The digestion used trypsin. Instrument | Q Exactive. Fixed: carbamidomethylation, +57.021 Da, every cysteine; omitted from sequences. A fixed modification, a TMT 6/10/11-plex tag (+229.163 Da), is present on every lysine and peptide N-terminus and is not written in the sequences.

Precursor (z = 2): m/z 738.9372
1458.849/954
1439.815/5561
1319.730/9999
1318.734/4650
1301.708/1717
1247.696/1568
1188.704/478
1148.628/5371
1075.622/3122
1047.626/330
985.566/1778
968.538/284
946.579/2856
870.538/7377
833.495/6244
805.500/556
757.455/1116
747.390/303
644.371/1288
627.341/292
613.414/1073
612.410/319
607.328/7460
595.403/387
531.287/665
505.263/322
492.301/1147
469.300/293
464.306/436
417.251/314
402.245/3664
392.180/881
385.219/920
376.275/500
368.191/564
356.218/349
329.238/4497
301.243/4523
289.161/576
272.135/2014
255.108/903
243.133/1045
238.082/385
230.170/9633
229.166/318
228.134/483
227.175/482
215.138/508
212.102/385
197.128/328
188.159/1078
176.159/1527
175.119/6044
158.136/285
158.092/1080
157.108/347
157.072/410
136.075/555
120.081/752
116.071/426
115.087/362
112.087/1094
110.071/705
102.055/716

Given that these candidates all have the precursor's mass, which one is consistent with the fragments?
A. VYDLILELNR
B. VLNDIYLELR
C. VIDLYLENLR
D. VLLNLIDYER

Candidate A. Looking at matched b and y ions, we get 16 for A, 4 for B, 9 for C and 3 for D.

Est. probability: 0.99
Ion assignments: 102.055: imm(E), 112.087: imm(R-17), 136.075: imm(Y), 157.108: y1-18, 158.092: y1-17, 175.119: y1, 215.138: int. LE-28, 227.175: int. LI, 228.134: int. LN, 230.170: tag ion, 243.133: int. LE, 272.135: y2-17, 289.161: y2, 301.243: a1, 329.238: b1, 356.218: int. ILE, 385.219: y3-17, 392.180: int. YDL, 402.245: y3, 464.306: a2, 469.300: int. LILE, 492.301: b2, 505.263: int. YDLI, 531.287: y4, 607.328: b3, 627.341: y5-17, 644.371: y5, 757.455: y6, 805.500: a5, 833.495: b5, 870.538: y7, 946.579: b6, 968.538: y8-17, 985.566: y8, 1047.626: a7, 1075.622: b7, 1148.628: y9, 1188.704: b8